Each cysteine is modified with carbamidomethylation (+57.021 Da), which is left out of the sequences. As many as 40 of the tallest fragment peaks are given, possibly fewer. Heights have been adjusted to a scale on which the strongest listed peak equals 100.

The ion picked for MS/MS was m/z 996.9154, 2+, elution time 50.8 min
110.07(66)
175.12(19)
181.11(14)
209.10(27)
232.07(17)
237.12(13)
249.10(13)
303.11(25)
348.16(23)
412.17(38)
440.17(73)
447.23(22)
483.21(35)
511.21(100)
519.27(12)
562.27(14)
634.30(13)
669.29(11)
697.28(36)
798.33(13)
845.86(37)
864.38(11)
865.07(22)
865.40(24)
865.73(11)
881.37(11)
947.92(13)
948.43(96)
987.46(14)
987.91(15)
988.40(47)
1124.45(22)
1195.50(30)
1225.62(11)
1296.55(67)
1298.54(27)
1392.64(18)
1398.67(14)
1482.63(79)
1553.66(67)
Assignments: 175.12 -> y1 | 562.27 -> y4 | 1124.45 -> y8 | 1195.50 -> y9 | 1296.55 -> y10 | 1482.63 -> y11 | 1553.66 -> y12 | 845.86 -> y13++ | 232.07 -> b2 | 303.11 -> b3 | 440.17 -> b4 | 511.21 -> b5 | 697.28 -> b6 | 798.33 -> b7 | 412.17 -> a4 | 483.21 -> a5 | 669.29 -> a6 | 987.91 -> parent-H2O++ | 988.40 -> parent-NH3++ | 181.11 -> int AH-CO | 209.10 -> int AH | 110.07 -> immonium H
Candidate: CAAHAWTAECCLCNLR (0.99)
Modifications: only the fixed ones; Calculated mass: 1991.8223 Da; Precursor mass error: -3.0 ppm; Backbone bonds with an ion: 9 of 15; From protein: Lysine-specific demethylase 4B (KDM4B, O94953); Position in protein: 788-803; Taxon: Homo sapiens; Neutral mass: 1991.816 Da

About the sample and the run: Origin (species): Homo sapiens. Sample conditions: extract: whole proteome; method: triplex SILAC (light/medium/heavy), basic reversed-phase fractionation, Q Exactive; silac mix: light lenalidomide 1 uM, medium lenalidomide 10 uM, heavy DMSO; fraction: 06. The digestion used trypsin. Spectra were acquired by HCD fragmentation.